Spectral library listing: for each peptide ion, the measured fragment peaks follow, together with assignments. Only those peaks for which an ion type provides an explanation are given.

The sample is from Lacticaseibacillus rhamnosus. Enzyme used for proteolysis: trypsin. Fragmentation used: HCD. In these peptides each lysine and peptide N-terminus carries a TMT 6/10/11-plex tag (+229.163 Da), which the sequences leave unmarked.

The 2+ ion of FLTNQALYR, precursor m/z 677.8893
<pre>
136.075 <0.27> Y immonium;
175.119 <0.71> y1;
230.170 <1.00> cleaved tag;
321.156 <0.16> y2-17;
338.182 <0.15> y2;
349.245 <0.16> a1;
377.239 <0.51> b1;
490.324 <0.30> b2;
591.368 <0.14> b3;
705.411 <0.15> b4;
833.467 <0.15> b5;
865.456 <0.32> y7;
904.508 <0.61> b6;
978.544 <0.62> y8;
1017.591 <0.38> b7
</pre>
Est. probability: 99%

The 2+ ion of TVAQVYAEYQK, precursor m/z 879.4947
<pre>
230.170 <1.00> cleaved tag;
303.222 <0.13> a1;
331.218 <0.27> b1;
376.276 <0.41> y1;
430.286 <0.41> b2;
501.323 <0.27> b3;
504.336 <0.13> y2;
629.382 <0.47> b4;
667.398 <0.22> y3;
728.451 <0.41> b5;
796.439 <0.14> y4;
867.481 <0.14> y5;
870.981 <0.27> precursor-17^2;
891.510 <0.15> b6;
1030.542 <0.39> y6;
1091.587 <0.18> b8;
1257.665 <0.20> y8;
1328.707 <0.20> y9
</pre>
Est. probability: 99%

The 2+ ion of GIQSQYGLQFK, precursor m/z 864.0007
<pre>
230.170 <1.00> cleaved tag;
287.192 <0.33> b1;
372.282 <0.39> a2;
376.276 <0.82> y1;
400.276 <0.53> b2;
500.340 <0.11> a3;
523.346 <0.43> y2;
528.334 <0.47> b3;
615.366 <0.24> b4;
651.404 <0.45> y3;
715.430 <0.21> a5;
743.427 <0.38> b5;
764.491 <0.12> y4;
821.510 <0.48> y5;
854.995 <0.32> precursor-18^2;
855.489 <0.73> precursor-17^2;
878.495 <0.10> a6;
906.486 <0.50> b6;
963.509 <0.31> b7;
984.572 <0.49> y6;
1048.600 <0.09> a8;
1076.594 <0.29> b8;
1112.629 <0.11> y7;
1113.630 <0.14> y7 isotope;
1199.661 <0.35> y8;
1204.657 <0.39> b9;
1310.700 <0.16> y9-17;
1327.725 <0.25> y9;
1351.724 <0.16> b10
</pre>
Est. probability: 99%

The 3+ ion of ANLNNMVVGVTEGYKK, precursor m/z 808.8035
<pre>
229.093 <0.06> int. NN;
230.170 <0.78> cleaved tag;
273.213 <0.14> a1;
301.207 <0.26> b1;
367.271 <0.09> y2^2;
376.276 <0.24> y1;
415.251 <0.32> b2;
448.801 <0.12> y3^2;
477.313 <0.74> y4^2;
500.339 <0.11> a3;
528.333 <0.21> b3;
541.835 <0.17> y5^2;
592.359 <0.39> y6^2;
641.893 <0.13> y7^2;
642.378 <0.28> b4;
670.403 <0.34> y8^2;
719.937 <0.31> y9^2;
733.536 <0.16> y2;
756.420 <0.83> b5;
769.475 <0.16> y10^2;
802.796 <0.26> precursor-18^3;
803.129 <1.00> precursor-17^3;
834.992 <0.07> y11^2;
835.501 <0.09> y11^2 isotope;
859.467 <0.08> a6;
870.442 <0.06> b6-17;
887.463 <0.58> b6;
892.012 <0.08> y12^2;
896.596 <0.08> y3;
949.035 <0.16> y13^2;
953.618 <0.49> y4;
986.530 <0.58> b7;
1025.062 <0.16> b15^2;
1062.600 <0.13> y15^2;
1082.662 <0.20> y5;
1085.590 <0.26> b8;
1142.619 <0.24> b9;
1183.704 <0.43> y6;
1241.683 <0.12> b10;
1339.802 <0.57> y8;
1438.867 <0.33> y9;
1471.766 <0.09> b12;
1537.949 <0.08> y10
</pre>
Est. probability: 99%

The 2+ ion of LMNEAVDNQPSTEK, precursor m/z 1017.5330
<pre>
230.171 <0.91> cleaved tag;
343.254 <0.32> b1;
376.276 <0.94> y1;
474.293 <0.33> b2;
606.364 <0.23> y3;
788.417 <0.22> b5;
790.450 <1.00> y5;
887.483 <0.28> b6;
1002.518 <0.53> b7;
1009.030 <0.87> precursor-17^2;
1032.546 <0.37> y7;
1244.614 <0.24> b9;
1317.695 <0.36> y10
</pre>
Est. probability: 99%